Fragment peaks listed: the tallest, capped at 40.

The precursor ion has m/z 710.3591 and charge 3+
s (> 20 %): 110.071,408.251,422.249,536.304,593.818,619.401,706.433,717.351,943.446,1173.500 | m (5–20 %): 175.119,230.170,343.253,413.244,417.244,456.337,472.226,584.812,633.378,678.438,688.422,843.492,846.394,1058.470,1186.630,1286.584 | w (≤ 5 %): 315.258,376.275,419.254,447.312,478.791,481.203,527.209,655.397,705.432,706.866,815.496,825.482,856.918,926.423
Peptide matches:
1. (tmt)-ILYSHLDDPEGQDIER (99%)
Molecular formula: C90[13C]4H146N23[15N]O32; Theoretical neutral mass: 2128.0640 Da; Precursor error: -4.0 ppm; Explained intensity: 92%; Organism: Chaetomium thermophilum
Fragment annotation: 110.071 is imm H, 175.119 is y1, 230.170 is intact tag, 315.258 is a1, 343.253 is b1, 413.244 is b5-H2O(2+), 417.244 is y3, 422.249 is b5(2+), 456.337 is b2, 472.226 is y8(2+), 478.791 is b6(2+), 481.203 is internal HLDD, 527.209 is internal PEGQD, 536.304 is b7(2+), 584.812 is b8-H2O(2+), 593.818 is b8(2+), 619.401 is b3, 678.438 is a4, 688.422 is b4-H2O, 706.433 is b4, 706.866 is b10(2+), 717.351 is y6, 815.496 is a5, 825.482 is b5-H2O, 843.492 is b5, 846.394 is y7, 856.918 is b13(2+), 926.423 is y8-NH3, 943.446 is y8, 1058.470 is y9, 1173.500 is y10, 1186.630 is b8, 1286.584 is y11

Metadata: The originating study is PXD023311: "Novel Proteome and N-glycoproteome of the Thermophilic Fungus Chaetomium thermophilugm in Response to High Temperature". Sample source (organism): Thermochaetoides thermophila. The proteins underwent trypsin digestion. Instrument and fragmentation method: Q Exactive Plus, HCD.